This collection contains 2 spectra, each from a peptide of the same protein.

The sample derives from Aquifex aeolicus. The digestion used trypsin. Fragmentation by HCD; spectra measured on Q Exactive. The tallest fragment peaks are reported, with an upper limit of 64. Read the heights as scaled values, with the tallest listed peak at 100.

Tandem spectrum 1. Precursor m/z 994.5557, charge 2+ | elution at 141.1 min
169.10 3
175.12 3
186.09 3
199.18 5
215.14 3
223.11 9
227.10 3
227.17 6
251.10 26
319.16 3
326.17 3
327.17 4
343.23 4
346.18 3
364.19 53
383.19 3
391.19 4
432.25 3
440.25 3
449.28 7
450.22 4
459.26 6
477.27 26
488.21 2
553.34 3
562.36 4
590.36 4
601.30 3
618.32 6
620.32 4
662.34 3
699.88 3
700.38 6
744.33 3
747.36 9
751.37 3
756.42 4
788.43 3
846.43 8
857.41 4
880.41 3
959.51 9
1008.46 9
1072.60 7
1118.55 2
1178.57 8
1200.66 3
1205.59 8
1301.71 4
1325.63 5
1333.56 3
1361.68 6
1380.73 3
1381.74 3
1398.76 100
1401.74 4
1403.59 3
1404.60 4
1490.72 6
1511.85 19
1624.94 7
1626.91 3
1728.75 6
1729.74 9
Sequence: SYIILPTQLLVEQVSER (99%)
Fragment assignments:
1398.76 y12
364.19 b3
251.10 b2
477.27 b4
1511.85 y13
959.51 y8
747.36 y6
223.11 a2
846.43 y7
449.28 a4
1072.60 y9
1624.94 y14
227.17 int(II)
618.32 y5
459.26 b4-H2O
199.18 int(II-CO)
590.36 b5
562.36 a5
1301.71 y11
391.19 y3
756.42 y13(2+)
327.17 int(PTQ)
440.25 int(LPTQ)
1200.66 y10
175.12 y1
699.88 y12(2+)
1381.74 y12-NH3
601.30 y5-NH3
346.18 b3-H2O
553.34 int(PTQLL)
1380.73 y12-H2O

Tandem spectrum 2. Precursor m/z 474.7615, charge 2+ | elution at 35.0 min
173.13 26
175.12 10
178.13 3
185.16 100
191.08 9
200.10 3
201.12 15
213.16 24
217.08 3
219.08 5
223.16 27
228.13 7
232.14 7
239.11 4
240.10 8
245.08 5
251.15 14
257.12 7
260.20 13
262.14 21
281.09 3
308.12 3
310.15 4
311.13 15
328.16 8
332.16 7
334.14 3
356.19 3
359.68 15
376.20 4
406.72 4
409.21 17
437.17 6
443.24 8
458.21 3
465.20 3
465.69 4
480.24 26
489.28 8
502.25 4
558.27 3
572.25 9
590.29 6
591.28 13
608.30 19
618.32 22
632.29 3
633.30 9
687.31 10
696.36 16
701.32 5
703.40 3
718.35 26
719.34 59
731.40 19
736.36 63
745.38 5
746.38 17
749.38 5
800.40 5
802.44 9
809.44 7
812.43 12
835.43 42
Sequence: IVQQAFDK (99%)
Fragment assignments:
185.16 a2
736.36 y6
719.34 y6-NH3
835.43 y7
480.24 y4
718.35 y6-H2O
213.16 b2
262.14 y2
608.30 y5
409.21 y3
359.68 y6-H2O(2+)
591.28 y5-NH3
328.16 int(QQA)
228.13 int(VQ)
257.12 int(QQ)
356.19 int(VQQ)
334.14 int(AFD)
200.10 int(QA)
Likely interfering peptide: HISYGEIK [z=2] - b2 251.15, y2 260.20, b5 558.27, b6 687.31, y6 696.36, b7 800.40, y7 809.44

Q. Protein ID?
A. Reverse gyrase 1 (rgy1, O67037).

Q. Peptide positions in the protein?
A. SYIILPTQLLVEQVSER (120-136), IVQQAFDK (768-775).

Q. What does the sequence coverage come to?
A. Covered: 25 of 1146 residues = 2%.